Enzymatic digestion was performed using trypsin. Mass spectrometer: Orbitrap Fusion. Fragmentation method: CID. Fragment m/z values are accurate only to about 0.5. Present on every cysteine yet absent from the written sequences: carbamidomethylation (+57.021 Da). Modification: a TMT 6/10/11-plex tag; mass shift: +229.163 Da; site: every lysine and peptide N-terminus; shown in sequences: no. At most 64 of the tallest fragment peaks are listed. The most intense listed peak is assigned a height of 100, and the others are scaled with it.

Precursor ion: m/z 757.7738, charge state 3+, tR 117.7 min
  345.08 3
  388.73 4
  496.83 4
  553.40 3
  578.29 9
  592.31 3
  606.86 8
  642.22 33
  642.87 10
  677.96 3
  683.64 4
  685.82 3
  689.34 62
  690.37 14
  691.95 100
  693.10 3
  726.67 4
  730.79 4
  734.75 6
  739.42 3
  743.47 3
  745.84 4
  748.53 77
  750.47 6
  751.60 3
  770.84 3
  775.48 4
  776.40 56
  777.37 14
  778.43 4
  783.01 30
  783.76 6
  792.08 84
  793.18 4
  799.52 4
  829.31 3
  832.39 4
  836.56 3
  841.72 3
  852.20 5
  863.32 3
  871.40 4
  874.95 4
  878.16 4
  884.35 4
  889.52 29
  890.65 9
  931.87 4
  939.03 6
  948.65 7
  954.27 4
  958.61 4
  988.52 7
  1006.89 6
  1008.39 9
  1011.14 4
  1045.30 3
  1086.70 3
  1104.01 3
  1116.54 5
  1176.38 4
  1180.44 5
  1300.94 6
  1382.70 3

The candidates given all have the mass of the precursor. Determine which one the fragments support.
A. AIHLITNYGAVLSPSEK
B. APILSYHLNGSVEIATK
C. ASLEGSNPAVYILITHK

Candidate A.

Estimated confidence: very strong
What each peak is: 691.95 (b11^2) | 792.08 (b13^2) | 748.53 (b12^2) | 689.34 (y4) | 776.40 (y5) | 642.22 (b10^2) | 783.01 (b13-H2O^2) | 889.52 (y6) | 690.37 (y4 iso1) | 578.29 (b8^2) | 890.65 (y6 iso1) | 606.86 (b9^2) | 988.52 (y7) | 948.65 (b16^2) | 1116.54 (y9) | 496.83 (b7^2) | 1382.70 (b11) | 592.31 (y3)